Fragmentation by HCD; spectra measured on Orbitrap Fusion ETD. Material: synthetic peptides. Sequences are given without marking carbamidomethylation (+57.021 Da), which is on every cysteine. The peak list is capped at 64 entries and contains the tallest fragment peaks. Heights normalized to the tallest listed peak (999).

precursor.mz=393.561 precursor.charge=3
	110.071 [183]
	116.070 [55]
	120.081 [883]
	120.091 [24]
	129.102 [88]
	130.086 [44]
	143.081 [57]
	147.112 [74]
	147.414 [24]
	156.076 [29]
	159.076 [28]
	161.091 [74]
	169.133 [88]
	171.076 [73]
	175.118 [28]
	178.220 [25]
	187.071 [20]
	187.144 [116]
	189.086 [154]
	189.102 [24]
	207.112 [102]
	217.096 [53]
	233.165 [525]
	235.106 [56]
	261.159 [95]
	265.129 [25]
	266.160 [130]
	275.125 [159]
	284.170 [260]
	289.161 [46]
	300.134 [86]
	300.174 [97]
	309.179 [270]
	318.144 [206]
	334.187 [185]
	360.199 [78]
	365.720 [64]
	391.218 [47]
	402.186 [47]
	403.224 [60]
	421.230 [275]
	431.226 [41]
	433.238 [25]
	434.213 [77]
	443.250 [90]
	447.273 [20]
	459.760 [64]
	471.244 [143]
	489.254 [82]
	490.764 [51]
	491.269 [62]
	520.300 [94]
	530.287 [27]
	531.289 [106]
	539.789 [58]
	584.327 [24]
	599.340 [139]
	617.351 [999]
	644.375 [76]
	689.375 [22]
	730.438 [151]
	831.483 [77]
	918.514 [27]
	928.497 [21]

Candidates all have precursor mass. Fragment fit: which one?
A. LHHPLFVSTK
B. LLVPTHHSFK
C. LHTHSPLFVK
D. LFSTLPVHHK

The answer is LFSTLPVHHK, option D. Tally of matched b and y ions: 2 for A, 2 for B, 3 for C and 12 for D.

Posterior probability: 99%
Fragment ions: 110.071 [imm. H], 120.081 [imm. F], 129.102 [y1-H2O+], 130.086 [y1-NH3+], 147.112 [y1+], 161.091 [internal-ST-CO], 171.076 [internal-ST-H2O], 189.086 [internal-ST], 207.112 [internal-FS-CO], 217.096 [internal-FS-H2O], 233.165 [a2+], 235.106 [internal-FS], 261.159 [b2+], 266.160 [y2-H2O+], 275.125 [internal-HH], 284.170 [y2+], 309.179 [y5++], 334.187 [internal-PVH], 365.720 [y6++], 403.224 [y3-H2O+], 421.230 [y3+], 431.226 [b4-H2O+], 447.273 [internal-LPVH], 459.760 [y8++], 471.244 [internal-PVHH], 520.300 [y4+], 617.351 [y5+], 730.438 [y6+], 831.483 [y7+], 918.514 [y8+]